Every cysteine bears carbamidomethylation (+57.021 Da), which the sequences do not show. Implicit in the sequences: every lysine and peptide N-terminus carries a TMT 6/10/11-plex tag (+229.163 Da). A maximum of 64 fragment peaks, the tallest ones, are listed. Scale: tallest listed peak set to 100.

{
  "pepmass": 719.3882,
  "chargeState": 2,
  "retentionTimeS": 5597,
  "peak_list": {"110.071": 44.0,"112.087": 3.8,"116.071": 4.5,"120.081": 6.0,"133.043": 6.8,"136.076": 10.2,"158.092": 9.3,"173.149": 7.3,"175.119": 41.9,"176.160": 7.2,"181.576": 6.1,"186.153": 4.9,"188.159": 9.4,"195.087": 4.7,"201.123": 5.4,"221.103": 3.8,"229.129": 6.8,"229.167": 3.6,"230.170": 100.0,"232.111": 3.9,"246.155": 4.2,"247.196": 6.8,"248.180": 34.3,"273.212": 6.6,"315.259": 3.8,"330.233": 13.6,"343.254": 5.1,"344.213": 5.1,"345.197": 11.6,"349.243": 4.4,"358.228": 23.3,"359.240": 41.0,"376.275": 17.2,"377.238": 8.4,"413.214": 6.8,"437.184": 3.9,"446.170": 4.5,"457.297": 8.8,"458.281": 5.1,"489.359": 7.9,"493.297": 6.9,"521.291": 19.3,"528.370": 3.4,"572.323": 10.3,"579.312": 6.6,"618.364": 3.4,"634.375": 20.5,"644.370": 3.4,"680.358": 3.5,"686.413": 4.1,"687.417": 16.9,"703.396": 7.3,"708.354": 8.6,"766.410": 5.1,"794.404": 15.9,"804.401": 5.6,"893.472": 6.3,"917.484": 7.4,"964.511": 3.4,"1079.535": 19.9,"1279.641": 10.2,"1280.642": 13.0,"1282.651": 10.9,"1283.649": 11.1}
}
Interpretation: QYLCVADLAR, 0.99
Mods: only the fixed ones | Theoretical neutral mass: 1436.7649 Da | Precursor error: -2.1 ppm | Species: Mus musculus | Order taken from the database: none
Annotation: 112.09: imm R-NH3, 133.04: imm C(cam), 136.08: imm Y, 158.09: y1-NH3, 175.12: y1, 229.13: y2-NH3, 230.17: intact tag, 246.16: y2, 330.23: a1, 358.23: b1, 359.24: y3, 437.18: internal YLC, 446.17: internal CVAD, 493.30: a2, 521.29: b2, 634.38: b3, 644.37: y6, 766.41: a4, 794.40: b4, 804.40: y7, 893.47: b5, 917.48: y8, 964.51: b6, 1079.54: b7

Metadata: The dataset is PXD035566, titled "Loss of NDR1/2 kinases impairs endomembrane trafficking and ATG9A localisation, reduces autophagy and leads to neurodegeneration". Organism(s): Mus musculus. The sample: strain: C57BL/6J background; material: hippocampus; time: postnatal day 20; extract: total proteome (phospho-enrichment flow-through), high-pH reversed-phase fraction; tmt mix: 5 control and 5 Ndr1/2 double knockout hippocampi; fraction: high-pH fraction 4. The sample was digested using trypsin. Setup: Orbitrap Eclipse, HCD.